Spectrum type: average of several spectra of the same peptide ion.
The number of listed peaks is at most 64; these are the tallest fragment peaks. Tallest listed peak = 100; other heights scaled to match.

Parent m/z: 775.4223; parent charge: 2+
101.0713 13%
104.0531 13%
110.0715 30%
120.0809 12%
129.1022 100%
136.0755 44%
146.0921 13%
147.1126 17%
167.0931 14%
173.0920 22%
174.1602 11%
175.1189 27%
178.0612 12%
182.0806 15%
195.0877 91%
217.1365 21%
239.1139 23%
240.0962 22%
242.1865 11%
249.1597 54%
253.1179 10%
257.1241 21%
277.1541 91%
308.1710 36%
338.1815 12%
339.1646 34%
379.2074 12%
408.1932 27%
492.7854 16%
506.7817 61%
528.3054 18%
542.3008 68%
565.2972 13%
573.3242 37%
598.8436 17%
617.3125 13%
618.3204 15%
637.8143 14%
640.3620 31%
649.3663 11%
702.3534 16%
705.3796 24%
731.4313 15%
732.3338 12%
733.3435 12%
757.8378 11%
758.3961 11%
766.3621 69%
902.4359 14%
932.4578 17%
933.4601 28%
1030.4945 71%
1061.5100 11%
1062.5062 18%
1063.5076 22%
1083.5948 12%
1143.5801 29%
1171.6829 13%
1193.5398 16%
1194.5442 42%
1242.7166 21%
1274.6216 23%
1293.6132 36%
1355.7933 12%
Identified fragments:
110.0715 → immonium H
120.0809 → immonium F
136.0755 → immonium Y
182.0806 → y1
242.1865 → b2
253.1179 → y2
379.2074 → int GHAI
506.7817 → b9++
542.3008 → b10++
598.8436 → b11++
640.3620 → b12-H2O++
649.3663 → b12++
1083.5948 → b10
1143.5801 → y11-H2O
Hits:
1) KLFTLNTGHAITAY (90%)
Chemical formula: C72H112N18O20
Monoisotopic mass: 1548.8300 Da
Intensity explained: 22%
Protein match: Mannitol-1-phosphate 5-dehydrogenase (mtlD, P09424)
Organism: Escherichia coli
Order not shown by the fragments: K1-L2, F3-H9

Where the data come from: Organism: Escherichia coli. Fragmentation was carried out by HCD.